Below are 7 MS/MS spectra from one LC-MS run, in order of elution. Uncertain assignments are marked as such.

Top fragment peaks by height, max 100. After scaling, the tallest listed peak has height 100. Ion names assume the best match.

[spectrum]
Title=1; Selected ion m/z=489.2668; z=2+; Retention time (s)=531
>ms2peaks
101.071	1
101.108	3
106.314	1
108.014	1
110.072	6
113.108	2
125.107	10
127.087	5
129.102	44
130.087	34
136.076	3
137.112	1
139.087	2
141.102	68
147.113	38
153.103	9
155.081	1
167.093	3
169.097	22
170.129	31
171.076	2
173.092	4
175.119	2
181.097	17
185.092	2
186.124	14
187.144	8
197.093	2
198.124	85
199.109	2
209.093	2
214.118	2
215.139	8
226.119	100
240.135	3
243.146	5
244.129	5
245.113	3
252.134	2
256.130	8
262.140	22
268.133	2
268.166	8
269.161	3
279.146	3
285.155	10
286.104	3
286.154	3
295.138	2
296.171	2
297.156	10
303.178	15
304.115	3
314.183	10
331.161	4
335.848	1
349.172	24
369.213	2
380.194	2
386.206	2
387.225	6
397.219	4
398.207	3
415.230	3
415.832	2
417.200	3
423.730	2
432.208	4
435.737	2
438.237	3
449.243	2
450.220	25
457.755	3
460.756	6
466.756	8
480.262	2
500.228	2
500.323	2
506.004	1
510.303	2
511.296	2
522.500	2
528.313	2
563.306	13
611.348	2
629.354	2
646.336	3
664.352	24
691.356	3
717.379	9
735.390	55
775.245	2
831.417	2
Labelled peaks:
y1 +K: 147.113
y2 +D: 262.140
y3 +S: 349.172
y4 +T: 450.220
y5 +L: 563.306
y6 +T: 664.352
y7 +A: 735.390
y8^2 +K[Carbamidomethyl]: 460.756
b2 +GK[Carbamidomethyl]: 243.146
b3 +A: 314.183
b4 +T: 415.230
b5 +L: 528.313
b8 +TSD: 831.417
y1-18: 129.102
y1-17: 130.087
y2-18: 244.129
y2-17: 245.113
y3-18: 331.161
y4-18: 432.208
y6-18: 646.336
y7-18: 717.379
b2-17: 226.119
b3-18: 296.171
b3-17: 297.156
b4-18: 397.219
b4-17: 398.207
b5-18: 510.303
b6-18: 611.348
a5: 500.323
parent-18^2: 480.262
int. AT-18: 155.081
int. AT: 173.092
int. TL-28: 187.144
int. TL: 215.139
int. TSD-18: 286.104
int. TSD: 304.115
int. ATLT: 387.225
int. LTSD: 417.200
K immonium: 101.108
Interpretation: GK[Carbamidomethyl]ATLTSDK (weak) or [Carbamidomethyl]-GKATLTSDK (very weak)

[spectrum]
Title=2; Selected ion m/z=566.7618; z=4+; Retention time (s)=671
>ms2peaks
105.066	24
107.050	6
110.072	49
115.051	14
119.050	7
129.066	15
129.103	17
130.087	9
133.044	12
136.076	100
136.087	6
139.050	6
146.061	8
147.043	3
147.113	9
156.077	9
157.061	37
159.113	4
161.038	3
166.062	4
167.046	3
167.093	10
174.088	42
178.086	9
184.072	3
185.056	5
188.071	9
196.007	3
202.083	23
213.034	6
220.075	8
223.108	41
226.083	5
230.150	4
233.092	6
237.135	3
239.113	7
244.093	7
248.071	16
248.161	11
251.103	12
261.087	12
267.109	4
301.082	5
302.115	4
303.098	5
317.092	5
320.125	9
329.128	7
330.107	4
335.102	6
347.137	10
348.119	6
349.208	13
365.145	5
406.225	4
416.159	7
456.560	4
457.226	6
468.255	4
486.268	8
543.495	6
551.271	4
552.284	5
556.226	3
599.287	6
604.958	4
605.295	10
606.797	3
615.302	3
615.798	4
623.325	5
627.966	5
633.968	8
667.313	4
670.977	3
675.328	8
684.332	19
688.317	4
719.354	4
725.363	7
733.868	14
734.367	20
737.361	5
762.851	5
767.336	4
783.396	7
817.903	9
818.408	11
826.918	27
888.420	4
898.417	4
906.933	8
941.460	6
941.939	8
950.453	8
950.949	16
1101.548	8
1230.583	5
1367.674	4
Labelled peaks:
y1 +K: 147.113
y2 +T: 248.161
y3 +T: 349.208
y4 +H: 486.268
y5 +H: 623.325
y6 +N: 737.361
y9 +GLH[Carbamidomethyl]: 1101.548
y10 +E: 1230.583
y10^2: 615.798
y11 +H: 1367.674
y11^2: 684.332
y11^3: 456.560
y12^2 +V: 733.868
y13^2 +V: 783.396
y14^2 +S: 826.918
y15^2 +C[Carbamidomethyl]: 906.933
y15^3: 604.958
y16^2 +S: 950.453
y16^3: 633.968
y17^3 +Y: 688.317
b2 +NS: 202.083
b3 +Y: 365.145
y1-18: 129.103
y1-17: 130.087
y2-18: 230.150
y4-18: 468.255
y6-18: 719.354
y7-18^2: 457.226
y10-18^2: 606.797
y11-18^2: 675.328
y12-17^2: 725.363
y14-18^2: 817.903
y14-17^2: 818.408
y15-17^2: 898.417
y16-17^2: 941.939
b2-18: 184.072
b2-17: 185.056
b3-18: 347.137
b3-17: 348.119
a2: 174.088
int. SC[Carbamidomethyl]-28: 220.075
int. SY-28: 223.108
int. SY-18: 233.092
int. VH: 237.135
int. HT: 239.113
int. SC[Carbamidomethyl]: 248.071
int. SY: 251.103
int. HE: 267.109
int. SC[Carbamidomethyl]S-18: 317.092
int. SC[Carbamidomethyl]S: 335.102
H immonium: 110.072
C(cam) immonium: 133.044
Y immonium: 136.076
y12^2 isotope: 734.367
y16^2 isotope: 950.949
Interpretation: NSYSC[Carbamidomethyl]SVVHEGLH[Carbamidomethyl]NHHTTK (moderate)

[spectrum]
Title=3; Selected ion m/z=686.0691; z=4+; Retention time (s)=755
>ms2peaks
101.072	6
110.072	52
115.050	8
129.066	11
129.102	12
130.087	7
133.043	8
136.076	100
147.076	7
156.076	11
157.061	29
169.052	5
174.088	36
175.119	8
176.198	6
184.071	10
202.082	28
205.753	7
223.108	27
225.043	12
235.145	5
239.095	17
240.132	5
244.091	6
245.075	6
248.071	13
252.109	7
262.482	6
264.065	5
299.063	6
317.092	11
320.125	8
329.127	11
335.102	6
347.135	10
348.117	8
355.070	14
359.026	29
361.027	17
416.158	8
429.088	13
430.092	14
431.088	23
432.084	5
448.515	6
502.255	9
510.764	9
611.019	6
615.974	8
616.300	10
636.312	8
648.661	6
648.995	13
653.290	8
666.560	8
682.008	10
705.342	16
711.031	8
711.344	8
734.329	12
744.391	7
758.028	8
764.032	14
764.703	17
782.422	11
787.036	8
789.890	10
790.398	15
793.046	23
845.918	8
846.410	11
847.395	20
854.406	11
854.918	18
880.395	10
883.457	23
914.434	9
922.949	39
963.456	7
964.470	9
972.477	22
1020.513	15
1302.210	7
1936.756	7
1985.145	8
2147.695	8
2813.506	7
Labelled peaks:
y1 +R: 175.119
y6: 782.422
y7 +T: 883.457
y8 +H: 1020.513
y8^2: 510.764
y10^2 +NH: 636.312
y13^2 +GLH: 789.890
y14^2 +E: 854.406
y15^2 +H: 922.949
y16^2 +V: 972.477
y16^3: 648.661
y19^3 +C[Carbamidomethyl]SV: 764.032
y20^3 +S: 793.046
y21^3 +Y: 847.395
b2 +NS: 202.082
y8-17^2: 502.255
y14-17^2: 845.918
y15-17^2: 914.434
b2-18: 184.071
b3-18: 347.135
b3-17: 348.117
a2: 174.088
int. SC[Carbamidomethyl]: 248.071
int. HN: 252.109
int. SC[Carbamidomethyl]S-18: 317.092
int. SC[Carbamidomethyl]S: 335.102
H immonium: 110.072
C(cam) immonium: 133.043
Y immonium: 136.076
y16^3 isotope: 648.995
y13^2 isotope: 790.398
Interpretation: NSYSC[Carbamidomethyl]SVVHEGLHNHHTTK[Carbamidomethyl]SFSR (moderate)

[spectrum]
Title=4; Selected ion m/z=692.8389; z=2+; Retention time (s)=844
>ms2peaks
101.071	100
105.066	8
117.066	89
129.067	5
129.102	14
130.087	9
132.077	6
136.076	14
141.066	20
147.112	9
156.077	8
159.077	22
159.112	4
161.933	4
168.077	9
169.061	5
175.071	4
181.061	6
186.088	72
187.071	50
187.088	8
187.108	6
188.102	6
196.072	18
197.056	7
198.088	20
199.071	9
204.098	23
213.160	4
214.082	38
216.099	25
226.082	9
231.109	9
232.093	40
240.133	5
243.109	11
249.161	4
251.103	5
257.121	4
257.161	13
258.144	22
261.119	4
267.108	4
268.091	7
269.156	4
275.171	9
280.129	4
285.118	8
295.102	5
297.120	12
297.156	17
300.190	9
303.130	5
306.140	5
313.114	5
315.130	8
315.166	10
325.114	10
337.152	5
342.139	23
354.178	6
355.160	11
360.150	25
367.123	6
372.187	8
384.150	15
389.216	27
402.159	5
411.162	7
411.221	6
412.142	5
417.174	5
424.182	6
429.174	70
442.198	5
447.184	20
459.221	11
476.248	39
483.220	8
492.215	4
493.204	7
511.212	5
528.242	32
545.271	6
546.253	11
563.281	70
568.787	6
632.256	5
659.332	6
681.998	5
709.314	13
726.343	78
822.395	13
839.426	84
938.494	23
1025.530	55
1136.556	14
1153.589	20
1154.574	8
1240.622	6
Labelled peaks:
y1 +K: 147.112
y2 +Q: 275.171
y3 +N: 389.216
y4 +S: 476.248
y5 +S: 563.281
y6 +Y: 726.343
y7 +L: 839.426
y8 +V: 938.494
y9 +S: 1025.530
y10 +Q: 1153.589
y11 +S: 1240.622
b2 +[Carbamidomethyl]-SS: 232.093
b3 +Q: 360.150
b4 +S: 447.184
b5 +V: 546.253
b6 +L: 659.332
b7 +Y: 822.395
y1-18: 129.102
y1-17: 130.087
y2-18: 257.161
y2-17: 258.144
y3-17: 372.187
y4-17: 459.221
y5-18: 545.271
y6-17: 709.314
y6-17^2: 355.160
y10-17: 1136.556
y10-17^2: 568.787
b2-18: 214.082
b3-18: 342.139
b4-18: 429.174
b5-18: 528.242
a1: 117.066
a2: 204.098
int. SV-28: 159.112
int. SS: 175.071
int. SV: 187.108
int. SQ-28: 188.102
int. SQ-18: 198.088
int. VL: 213.160
int. SQ: 216.099
int. NQ: 243.109
int. YS: 251.103
int. SQS-18: 285.118
int. QSV-18: 297.156
int. SVL: 300.190
int. SQS: 303.130
int. QSV: 315.166
int. SSNQ: 417.174
Q immonium: 101.071
Y immonium: 136.076
Interpretation: [Carbamidomethyl]-SSQSVLYSSNQK (strong)

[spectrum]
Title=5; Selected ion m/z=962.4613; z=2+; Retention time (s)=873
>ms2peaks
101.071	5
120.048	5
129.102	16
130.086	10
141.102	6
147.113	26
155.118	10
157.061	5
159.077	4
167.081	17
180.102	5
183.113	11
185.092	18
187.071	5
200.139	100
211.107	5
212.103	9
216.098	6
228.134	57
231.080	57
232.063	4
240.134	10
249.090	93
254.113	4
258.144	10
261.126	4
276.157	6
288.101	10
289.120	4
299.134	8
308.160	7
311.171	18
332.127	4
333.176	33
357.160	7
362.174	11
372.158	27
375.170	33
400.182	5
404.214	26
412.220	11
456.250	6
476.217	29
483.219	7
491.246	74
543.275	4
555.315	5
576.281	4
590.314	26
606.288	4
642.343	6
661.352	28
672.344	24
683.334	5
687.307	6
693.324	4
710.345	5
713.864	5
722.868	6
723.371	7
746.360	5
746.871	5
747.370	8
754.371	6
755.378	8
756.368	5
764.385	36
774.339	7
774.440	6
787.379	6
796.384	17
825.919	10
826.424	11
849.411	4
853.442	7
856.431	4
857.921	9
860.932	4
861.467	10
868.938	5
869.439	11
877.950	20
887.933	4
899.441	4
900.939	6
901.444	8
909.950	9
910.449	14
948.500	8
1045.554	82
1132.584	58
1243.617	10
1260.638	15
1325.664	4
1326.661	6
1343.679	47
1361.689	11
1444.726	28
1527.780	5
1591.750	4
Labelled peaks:
y1 +K: 147.113
y2 +E: 276.157
y3 +G: 333.176
y4 +A: 404.214
y5 +S: 491.246
y6 +V: 590.314
y7 +A: 661.352
y8 +L: 774.440
y9 +S: 861.467
y10 +S: 948.500
y11 +P: 1045.554
y12 +S: 1132.584
y13 +Q: 1260.638
y14 +T: 1361.689
y15^2 +M: 746.871
b16: 1591.750
y1-18: 129.102
y1-17: 130.086
y2-18: 258.144
y13-17: 1243.617
y14-18: 1343.679
y14-18^2: 672.344
int. SAG: 216.098
int. NIM[Oxidation]: 375.170
int. QSPS: 400.182
int. PSSLAV: 555.315
Q immonium: 101.071
y15^2 isotope: 747.370
Interpretation: GNIM[Oxidation]MTQSPSSLAVSAGEK (weak) or GNIMM[Oxidation]TQSPSSLAVSAGEK (weak)

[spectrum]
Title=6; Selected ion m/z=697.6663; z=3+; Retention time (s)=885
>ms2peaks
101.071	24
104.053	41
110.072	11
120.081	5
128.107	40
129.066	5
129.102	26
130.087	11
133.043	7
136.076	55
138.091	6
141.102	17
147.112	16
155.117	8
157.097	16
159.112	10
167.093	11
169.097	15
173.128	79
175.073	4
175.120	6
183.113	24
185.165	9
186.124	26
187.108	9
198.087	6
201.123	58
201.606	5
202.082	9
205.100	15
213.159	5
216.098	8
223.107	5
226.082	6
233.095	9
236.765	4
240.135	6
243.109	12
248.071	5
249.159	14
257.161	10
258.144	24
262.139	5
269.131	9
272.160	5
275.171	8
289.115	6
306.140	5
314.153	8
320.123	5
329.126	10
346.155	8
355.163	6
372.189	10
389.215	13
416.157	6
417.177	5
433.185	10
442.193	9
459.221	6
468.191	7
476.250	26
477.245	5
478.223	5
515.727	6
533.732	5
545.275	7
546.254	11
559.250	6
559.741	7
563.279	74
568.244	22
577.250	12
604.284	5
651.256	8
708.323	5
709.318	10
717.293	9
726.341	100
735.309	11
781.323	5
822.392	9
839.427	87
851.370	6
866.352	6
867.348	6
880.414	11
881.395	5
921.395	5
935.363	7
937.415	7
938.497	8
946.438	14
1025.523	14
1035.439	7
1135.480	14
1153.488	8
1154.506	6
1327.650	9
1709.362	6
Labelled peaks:
y1 +K: 147.112
y2 +Q: 275.171
y2^2: 138.091
y3 +N: 389.215
y4 +S: 476.250
y5 +S: 563.279
y6 +Y: 726.341
y7 +L: 839.427
y8 +V: 938.497
y9 +S: 1025.523
y12 +SSQ: 1327.650
y15^2 +SC[Carbamidomethyl]K[Carbamidomethyl]: 880.414
b2 +VT: 201.123
b7: 851.370
b9^2 +SQ: 533.732
b10 +S: 1153.488
b10^2: 577.250
y1-18: 129.102
y1-17: 130.087
y2-18: 257.161
y2-17: 258.144
y3-17: 372.189
y4-17: 459.221
y5-18: 545.275
y5-17: 546.254
y6-18: 708.323
y6-17: 709.318
y6-17^2: 355.163
y7-17: 822.392
y16-17^2: 937.415
b2-18: 183.113
b3-18: 314.153
b10-18: 1135.480
b10-18^2: 568.244
a2: 173.128
int. SV-28: 159.112
int. SV-18: 169.097
int. SS: 175.073
int. VL-28: 185.165
int. SV: 187.108
int. SQ-18: 198.087
int. SN: 202.082
int. TM-28: 205.100
int. VL: 213.159
int. SQ: 216.098
int. TM: 233.095
int. NQ: 243.109
int. SC[Carbamidomethyl]: 248.071
int. SSN: 289.115
int. C[Carbamidomethyl]K[Carbamidomethyl]: 346.155
int. SC[Carbamidomethyl]K[Carbamidomethyl]: 433.185
Q immonium: 101.071
M immonium: 104.053
C(cam) immonium: 133.043
Y immonium: 136.076
Interpretation: VTMSC[Carbamidomethyl]K[Carbamidomethyl]SSQSVLYSSNQK (moderate)

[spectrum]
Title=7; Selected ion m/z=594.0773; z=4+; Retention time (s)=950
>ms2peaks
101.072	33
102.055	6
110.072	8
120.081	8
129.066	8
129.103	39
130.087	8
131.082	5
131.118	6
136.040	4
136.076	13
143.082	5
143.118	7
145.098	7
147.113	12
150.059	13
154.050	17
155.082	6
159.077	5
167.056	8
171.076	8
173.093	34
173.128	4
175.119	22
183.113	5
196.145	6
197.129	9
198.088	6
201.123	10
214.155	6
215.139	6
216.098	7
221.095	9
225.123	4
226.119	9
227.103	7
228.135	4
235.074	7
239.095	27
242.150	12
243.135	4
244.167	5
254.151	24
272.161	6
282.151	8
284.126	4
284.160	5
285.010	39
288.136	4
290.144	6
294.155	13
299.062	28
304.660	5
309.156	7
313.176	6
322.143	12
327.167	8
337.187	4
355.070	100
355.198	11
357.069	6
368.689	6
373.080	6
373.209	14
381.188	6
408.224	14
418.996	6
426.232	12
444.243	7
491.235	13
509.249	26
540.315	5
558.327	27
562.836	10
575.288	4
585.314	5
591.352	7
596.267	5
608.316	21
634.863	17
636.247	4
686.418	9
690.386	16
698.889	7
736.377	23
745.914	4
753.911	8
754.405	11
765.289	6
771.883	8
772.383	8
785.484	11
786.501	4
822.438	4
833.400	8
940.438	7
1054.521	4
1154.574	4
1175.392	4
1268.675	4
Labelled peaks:
y1 +K: 147.113
y6: 558.327
y7 +K: 686.418
y8 +V: 785.484
y11^2 +PEL: 562.836
y12^2 +G: 591.352
y13^2 +S: 634.863
y14^2 +Q: 698.889
b3 +GVH: 294.155
b4 +S: 381.188
b5 +Q: 509.249
b6 +V: 608.316
b6^2: 304.660
b7 +Q: 736.377
b7^2: 368.689
y1-17: 130.087
y5-17: 444.243
y6-18: 540.315
y14-17^2: 690.386
y15-18^2: 753.911
y15-17^2: 754.405
b5-18: 491.235
a2: 129.103
int. GAS-18: 198.088
int. GAS: 216.098
int. PGA: 226.119
int. GPE: 284.126
Q immonium: 101.072
E immonium: 102.055
H immonium: 110.072
Interpretation: GVHSQVQLQQSGPELVKPGASVK (very strong)

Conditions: Proteolytic enzyme: trypsin. The instrument was Q Exactive HF, and the fragmentation method was HCD.